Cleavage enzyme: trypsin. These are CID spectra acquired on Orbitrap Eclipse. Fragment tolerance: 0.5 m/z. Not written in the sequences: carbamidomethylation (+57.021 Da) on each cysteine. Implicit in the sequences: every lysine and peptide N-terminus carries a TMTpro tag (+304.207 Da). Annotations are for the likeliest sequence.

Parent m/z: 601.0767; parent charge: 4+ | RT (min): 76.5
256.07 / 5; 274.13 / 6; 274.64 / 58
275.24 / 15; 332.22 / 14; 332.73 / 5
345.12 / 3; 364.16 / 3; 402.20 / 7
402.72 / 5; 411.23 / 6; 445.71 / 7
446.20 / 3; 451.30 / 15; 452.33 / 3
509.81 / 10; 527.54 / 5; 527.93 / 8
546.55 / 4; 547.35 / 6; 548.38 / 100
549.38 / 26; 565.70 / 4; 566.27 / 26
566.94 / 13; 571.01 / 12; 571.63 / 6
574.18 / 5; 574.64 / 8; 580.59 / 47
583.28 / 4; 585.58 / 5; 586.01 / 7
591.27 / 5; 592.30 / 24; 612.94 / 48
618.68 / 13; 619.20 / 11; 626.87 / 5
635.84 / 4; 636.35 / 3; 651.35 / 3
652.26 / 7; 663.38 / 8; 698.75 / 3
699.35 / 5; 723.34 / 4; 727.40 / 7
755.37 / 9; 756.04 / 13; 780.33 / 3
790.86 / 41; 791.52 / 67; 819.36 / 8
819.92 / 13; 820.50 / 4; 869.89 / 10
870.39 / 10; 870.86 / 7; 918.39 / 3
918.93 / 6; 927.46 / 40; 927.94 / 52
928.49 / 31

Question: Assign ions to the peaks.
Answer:
451.30 y_1
548.38 y_2
274.64 y_2++
663.38 y_3
332.22 y_3++
635.84 y_10++
727.40 b_4
509.81 b_6++
566.27 b_7++
755.37 b_11++
790.86 b_12++
819.92 b_13++
869.89 b_14++
927.94 b_15++
549.38 y_2 isotope

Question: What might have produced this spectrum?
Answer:
- FM(ox)GAYQLAGHLAGTDPK 0.99

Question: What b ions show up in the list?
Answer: b4, b6, b7, b11, b12, b13, b14 and b15.

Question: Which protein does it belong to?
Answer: Uncharacterized protein (KY5_6407c, A0A291QJ05), residues 177 to 193.

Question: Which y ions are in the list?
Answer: y1, y2, y3 and y10.